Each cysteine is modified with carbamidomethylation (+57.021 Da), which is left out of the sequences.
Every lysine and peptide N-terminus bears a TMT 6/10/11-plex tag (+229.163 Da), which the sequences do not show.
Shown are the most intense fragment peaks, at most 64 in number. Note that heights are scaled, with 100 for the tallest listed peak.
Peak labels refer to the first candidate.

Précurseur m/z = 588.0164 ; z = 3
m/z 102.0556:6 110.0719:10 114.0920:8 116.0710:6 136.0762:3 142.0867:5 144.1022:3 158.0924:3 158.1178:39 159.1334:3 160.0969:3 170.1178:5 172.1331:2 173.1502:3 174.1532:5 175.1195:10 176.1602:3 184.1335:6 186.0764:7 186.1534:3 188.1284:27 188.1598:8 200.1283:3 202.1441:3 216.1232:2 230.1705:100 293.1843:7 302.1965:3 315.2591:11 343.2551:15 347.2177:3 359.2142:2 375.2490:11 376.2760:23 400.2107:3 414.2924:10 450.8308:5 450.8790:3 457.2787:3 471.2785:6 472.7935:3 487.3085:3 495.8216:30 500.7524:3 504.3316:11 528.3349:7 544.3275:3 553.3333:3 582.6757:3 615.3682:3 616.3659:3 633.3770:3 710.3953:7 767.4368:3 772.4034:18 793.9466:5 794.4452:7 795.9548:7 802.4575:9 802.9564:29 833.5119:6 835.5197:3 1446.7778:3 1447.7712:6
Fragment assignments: 376.2760 y1 +K | 504.3316 y2 +Q | 633.3770 y3 +E | 495.8216 y4++ +K | 553.3333 y5++ +D | 710.3953 y8++ +ANE | 343.2551 b1 +L | 414.2924 b2 +A | 528.3349 b3 +N | 772.4034 b5 +ED | 487.3085 y2-NH3 | 615.3682 y3-H2O | 544.3275 y5-H2O++ | 315.2591 a1 | 102.0556 imm(E) | 230.1705 cleaved tag
Top candidate: LANEDKEQK
How sure: 99%
Mods: only the fixed ones; Monoisotopic mass: 1761.0241 Da; Precursor mass error: +1.9 ppm; Matched intensity: 45%; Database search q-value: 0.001; From protein: Rootletin (Crocc, Q8CJ40); Species: Mus musculus; Order not shown by the fragments: none

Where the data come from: Source organism: Mus musculus. Sample details: strain: C57BL/6 background; material: tibialis anterior muscle; health: mixed: healthy and Duchenne muscular dystrophy models; time: 16 weeks of age; multiplexed genotypes: wild type, mdx, mdx52 (3 mice each); fraction: IEF fraction 67. Digestion of the proteins employed trypsin. Mass spectrometer: Q Exactive. Fragmentation method: HCD.